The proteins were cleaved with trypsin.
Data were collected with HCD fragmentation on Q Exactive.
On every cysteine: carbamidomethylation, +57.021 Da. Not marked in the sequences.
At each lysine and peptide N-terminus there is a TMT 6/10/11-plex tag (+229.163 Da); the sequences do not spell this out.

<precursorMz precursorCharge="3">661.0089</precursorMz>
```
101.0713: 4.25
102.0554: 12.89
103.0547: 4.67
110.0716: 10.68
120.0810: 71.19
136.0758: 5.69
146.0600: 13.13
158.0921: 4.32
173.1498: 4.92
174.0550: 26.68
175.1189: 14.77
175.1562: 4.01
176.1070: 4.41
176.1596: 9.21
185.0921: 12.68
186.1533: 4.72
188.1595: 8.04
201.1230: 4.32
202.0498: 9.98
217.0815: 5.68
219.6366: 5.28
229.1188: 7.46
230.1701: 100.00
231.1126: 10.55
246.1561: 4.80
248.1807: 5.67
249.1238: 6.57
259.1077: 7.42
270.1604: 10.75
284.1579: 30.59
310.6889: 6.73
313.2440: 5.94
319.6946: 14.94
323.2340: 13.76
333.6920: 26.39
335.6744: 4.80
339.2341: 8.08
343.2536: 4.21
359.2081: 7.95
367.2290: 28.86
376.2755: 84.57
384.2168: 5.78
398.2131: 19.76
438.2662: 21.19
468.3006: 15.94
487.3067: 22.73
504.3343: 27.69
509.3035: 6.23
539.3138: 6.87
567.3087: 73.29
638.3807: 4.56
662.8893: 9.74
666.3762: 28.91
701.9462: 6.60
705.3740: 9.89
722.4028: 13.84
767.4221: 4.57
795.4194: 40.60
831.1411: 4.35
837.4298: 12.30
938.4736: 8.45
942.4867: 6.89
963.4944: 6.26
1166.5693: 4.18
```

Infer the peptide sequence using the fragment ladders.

The precursor ion at m/z 661.0089 carries charge 3+, so its neutral mass is 1980.005 Da.

Beginning at water plus a proton (19.018), read the y ions from the C-terminus:
y1 376.2755: +357.2577 = K(+229.16)
y2 504.3343: +128.0588 = Q
y ion 722.4028: +218.0685 = a gap that may be A + M(+15.99), or M + S (this step gives no order)
y ion 837.4298: +115.0270 = D
y ion 938.4736: +101.0438 = T
Beyond the last y ion, up to the whole peptide (MH+): 1042.54 = a gap, not read here

Start at 1.007 (a proton) and follow the b series from the N-terminus:
b1 367.2290: +366.2217 = H with the terminal +229.16
b2 438.2662: +71.0372 = A
b3 567.3087: +129.0425 = E
b4 666.3762: +99.0675 = V
b5 795.4194: +129.0432 = E
b6 942.4867: +147.0673 = F

Joining the ladders at b 942.4867 and y 938.4736: 101.06 = T

Result: HAEVEFTTD[gap 218.0685]QK, incomplete where a mass is shown.

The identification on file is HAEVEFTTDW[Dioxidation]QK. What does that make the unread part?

Gap 218.0685 -> W[Dioxidation] (218.069)
Its calculated mass is 1979.999 Da, and the precursor gives 1980.005.

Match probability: 90%
Marked peaks: 376.2755 y1, 504.3343 y2, 722.4028 y3, 837.4298 y4, 938.4736 y5, 367.2290 b1, 438.2662 b2, 219.6366 b2 2+, 567.3087 b3, 284.1579 b3 2+, 666.3762 b4, 333.6920 b4 2+, 795.4194 b5, 398.2131 b5 2+, 942.4867 b6, 487.3067 y2-NH3, 705.3740 y3-NH3, 339.2341 a1, 539.3138 a3, 638.3807 a4, 767.4221 a5, 201.1230 internal-EV-CO, 217.0815 internal-TD, 229.1188 internal-EV, 231.1126 internal-FT-H2O, 249.1238 internal-FT, 101.0713 imm Q, 102.0554 imm E, 110.0716 imm H, 120.0810 imm F, 230.1701 intact tag